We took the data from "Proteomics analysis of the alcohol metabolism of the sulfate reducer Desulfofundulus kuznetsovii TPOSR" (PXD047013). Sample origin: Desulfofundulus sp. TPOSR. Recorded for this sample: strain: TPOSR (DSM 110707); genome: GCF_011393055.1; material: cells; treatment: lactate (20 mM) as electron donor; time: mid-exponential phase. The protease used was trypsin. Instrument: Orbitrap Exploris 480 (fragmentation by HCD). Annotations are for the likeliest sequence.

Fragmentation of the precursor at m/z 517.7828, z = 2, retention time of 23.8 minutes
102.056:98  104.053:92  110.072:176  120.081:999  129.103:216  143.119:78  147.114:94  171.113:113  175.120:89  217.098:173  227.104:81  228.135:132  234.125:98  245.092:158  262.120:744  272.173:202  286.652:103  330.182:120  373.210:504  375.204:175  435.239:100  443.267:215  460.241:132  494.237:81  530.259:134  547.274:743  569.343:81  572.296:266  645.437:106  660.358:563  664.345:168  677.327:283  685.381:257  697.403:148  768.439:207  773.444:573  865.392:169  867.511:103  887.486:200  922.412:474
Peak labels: y1 +K 147.114 | y3 +PE 373.210 | y4 +S 460.241 | y5 +S 547.274 | y6 +I 660.358 | y7 +L 773.444 | y8 +N 887.486 | b2 +FN 262.120 | b3 +L 375.204 | y1-H2O 129.103 | y8-H2O++ 435.239 | b2-NH3 245.092 | a2 234.125 | internal PE 227.104 | internal NL 228.135 | immonium E 102.056 | immonium F 120.081
Best match: FNLISSPEK
Confidence: 99%
Modified residues: none | Elemental formula: C47H75N11O15 | Calculated monoisotopic mass: 1033.5444 Da | Precursor error: +6.4 ppm | Matched intensity: 59% | Bond coverage: 7 of 8 | Observed mass: 1033.551 Da | Order not shown by the fragments: P7-E8
Probable second peptide in the scan: RLEIGQAVLHYPR (3+, m/z 517.97): y1 175.120 | y2 272.173 | b5 569.343 | y4 572.296 | y5 685.381 | b6 697.403 | b7 768.439 | b8 867.511